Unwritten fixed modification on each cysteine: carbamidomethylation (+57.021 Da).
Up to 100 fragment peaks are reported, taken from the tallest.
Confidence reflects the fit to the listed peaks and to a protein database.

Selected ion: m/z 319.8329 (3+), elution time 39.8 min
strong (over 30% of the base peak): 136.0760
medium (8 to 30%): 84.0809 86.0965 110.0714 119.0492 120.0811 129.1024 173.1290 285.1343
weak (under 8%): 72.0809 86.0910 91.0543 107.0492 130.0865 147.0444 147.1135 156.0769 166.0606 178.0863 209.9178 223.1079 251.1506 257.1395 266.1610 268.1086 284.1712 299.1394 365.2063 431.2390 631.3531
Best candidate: YYSIFHK
Estimated confidence: 99%
Not ruled out: none
Molecular formula: C48H64N10O11 | Calculated mass: 956.4756 Da | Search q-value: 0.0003 | Protein match: NAD/NADP octopine/nopaline dehydrogenase, alpha-helical domain-containing protein (BN1205_083830, V4ZJ48) | Residues the ladder does not order: S3-I4
Identified fragments: immonium Y = 136.0760, immonium L/I = 86.0965, immonium H = 110.0714, y1-H2O = 129.1024, internal FH = 285.1343, immonium K-NH3 = 84.0809, immonium F = 120.0811, y2 = 284.1712, y3 = 431.2390, y1 = 147.1135, y2-H2O = 266.1610, y1-NH3 = 130.0865, a2 = 299.1394, y5 = 631.3531, internal FH-CO = 257.1395

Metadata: Species of origin: Toxoplasma gondii RH. Sample details: strain: RH; material: tachyzoites (purified from human foreskin fibroblasts); treatment: biotin 160 µM; time: 18 h; medium: D10 medium on human foreskin fibroblasts; extract: streptavidin pull-down of biotinylated proteins, on-bead trypsin digest. The protein sample was treated with trypsin for digestion. Data were collected on Q Exactive.